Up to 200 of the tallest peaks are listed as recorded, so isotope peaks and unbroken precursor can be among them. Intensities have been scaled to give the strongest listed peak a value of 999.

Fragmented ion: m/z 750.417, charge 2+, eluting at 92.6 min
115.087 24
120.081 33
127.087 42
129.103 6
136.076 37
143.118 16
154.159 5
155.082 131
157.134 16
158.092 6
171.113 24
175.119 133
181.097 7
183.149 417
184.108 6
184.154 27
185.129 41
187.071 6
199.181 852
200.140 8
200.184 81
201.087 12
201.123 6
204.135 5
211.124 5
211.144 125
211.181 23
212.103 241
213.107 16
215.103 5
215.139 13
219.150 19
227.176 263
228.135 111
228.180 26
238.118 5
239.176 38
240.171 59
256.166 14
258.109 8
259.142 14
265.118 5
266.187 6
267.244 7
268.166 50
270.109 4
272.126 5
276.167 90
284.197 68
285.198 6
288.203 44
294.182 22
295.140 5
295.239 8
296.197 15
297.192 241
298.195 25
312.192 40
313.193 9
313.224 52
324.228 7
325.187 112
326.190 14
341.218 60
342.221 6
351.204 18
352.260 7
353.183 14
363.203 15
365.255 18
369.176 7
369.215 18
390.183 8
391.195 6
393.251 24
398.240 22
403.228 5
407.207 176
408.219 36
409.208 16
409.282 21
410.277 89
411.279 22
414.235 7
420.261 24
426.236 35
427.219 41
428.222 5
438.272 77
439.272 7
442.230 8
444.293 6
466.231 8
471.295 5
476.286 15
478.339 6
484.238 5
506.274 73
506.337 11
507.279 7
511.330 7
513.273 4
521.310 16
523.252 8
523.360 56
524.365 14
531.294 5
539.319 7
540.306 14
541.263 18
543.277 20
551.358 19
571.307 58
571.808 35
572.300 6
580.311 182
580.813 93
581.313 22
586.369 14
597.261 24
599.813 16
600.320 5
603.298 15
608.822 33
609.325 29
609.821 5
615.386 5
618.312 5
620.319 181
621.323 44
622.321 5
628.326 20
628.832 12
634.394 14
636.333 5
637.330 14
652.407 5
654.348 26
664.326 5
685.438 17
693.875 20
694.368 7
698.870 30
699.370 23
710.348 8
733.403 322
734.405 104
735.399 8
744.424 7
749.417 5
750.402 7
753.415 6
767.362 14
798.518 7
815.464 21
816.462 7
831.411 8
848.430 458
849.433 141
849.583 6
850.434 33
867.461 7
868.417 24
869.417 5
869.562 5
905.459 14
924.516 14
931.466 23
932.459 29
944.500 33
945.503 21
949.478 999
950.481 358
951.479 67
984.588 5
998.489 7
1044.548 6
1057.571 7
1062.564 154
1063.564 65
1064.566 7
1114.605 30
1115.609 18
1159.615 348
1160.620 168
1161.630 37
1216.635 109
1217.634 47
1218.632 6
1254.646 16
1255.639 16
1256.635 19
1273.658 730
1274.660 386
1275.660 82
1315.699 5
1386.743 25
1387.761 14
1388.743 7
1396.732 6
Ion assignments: 175.119 = y1 +R, 276.167 = y2 +T, 407.207 = y3 +M, 506.274 = y4 +V, 620.319 = y5 +N, 733.403 = y6 +L, 848.430 = y7 +D, 949.478 = y8 +T, 1062.564 = y9 +I, 1159.615 = y10 +P, 580.311 = y10^2+, 1216.635 = y11 +G, 608.822 = y11^2+, 1273.658 = y12 +G, 637.330 = y12^2+, 1386.743 = y13 +L, 693.875 = y13^2+, 227.176 = b2 +LL, 284.197 = b3 +G, 341.218 = b4 +G, 438.272 = b5 +P, 551.358 = b6 +I, 652.407 = b7 +T, 158.092 = y1-NH3, 259.142 = y2-NH3, 390.183 = y3-NH3, 603.298 = y5-NH3, 831.411 = y7-NH3, 931.466 = y8-H2O, 932.459 = y8-NH3, 1044.548 = y9-H2O, 571.307 = y10-H2O^2+, 599.813 = y11-H2O^2+, 1256.635 = y12-NH3, 628.326 = y12-H2O^2+, 266.187 = b3-H2O, 420.261 = b5-H2O, 634.394 = b7-H2O, 199.181 = a2, 313.224 = a4, 410.277 = a5, 523.360 = a6, 127.087 = internal GP-CO, 143.118 = internal LG-CO, 155.082 = internal GP, 171.113 = internal LG, 183.149 = internal PI-CO, 200.140 = internal LN-CO, 211.144 = internal PI, 212.103 = internal GGP, 215.139 = internal IT, 228.135 = internal LN, 268.166 = internal GPI, 294.182 = internal PIT-H2O, 312.192 = internal PIT, 325.187 = internal LGGP, 369.215 = internal GPIT, 427.219 = internal PITD, 540.306 = internal PITDL, 654.348 = internal PITDLN, 184.154 = internal PI-CO iso1, 200.184 = a2 iso1, 213.107 = internal GGP iso1, 228.180 = b2 iso1, 285.198 = b3 iso1, 313.193 = internal PIT iso1, 326.190 = internal LGGP iso1, 342.221 = b4 iso1, 411.279 = a5 iso1, 428.222 = internal PITD iso1, 439.272 = b5 iso1, 507.279 = y4 iso1, 524.365 = a6 iso1, 571.808 = y10-H2O^2+ iso1, 580.813 = y10^2+ iso1, 581.313 = y10^2+ iso2, 600.320 = y11-H2O^2+ iso1, 609.325 = y11^2+ iso1, 609.821 = y11^2+ iso2, 621.323 = y5 iso1, 622.321 = y5 iso2, 628.832 = y12-H2O^2+ iso1, 734.405 = y6 iso1, 849.433 = y7 iso1, 850.434 = y7 iso2, 950.481 = y8 iso1, 951.479 = y8 iso2, 1063.564 = y9 iso1, 1064.566 = y9 iso2, 1160.620 = y10 iso1, 1161.630 = y10 iso2, 1217.634 = y11 iso1, 1218.632 = y11 iso2, 1274.660 = y12 iso1, 1275.660 = y12 iso2
Sequences that fit:
  LLGGPITDLNVMTR	99%
Modified residues: none
Molecular formula: C65H114N18O20S
Bond coverage: 13 of 13
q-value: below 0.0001
Protein match: HutD family protein (Pden_0325, A1AYU5)
Observed mass: 1498.819 Da
Residues whose order the peaks leave open: none
Probably co-isolated: LAAEGIEAEVIDLR (2+), giving 185.129 = b2, 256.166 = b3, 288.203 = y2, 403.228 = y3, 442.230 = b5, 615.386 = y5, 744.424 = y6, 815.464 = y7, 944.500 = y8, 1114.605 = y10

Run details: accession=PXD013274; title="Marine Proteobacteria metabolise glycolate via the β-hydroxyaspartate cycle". The specimen is from Paracoccus denitrificans PD1222. The sample: strain: PD1222; material: cells; time: mid-exponential phase; extract: SDS lysate, tryptic peptides (SP3). The protein sample was treated with trypsin for digestion. Instrument = Q Exactive.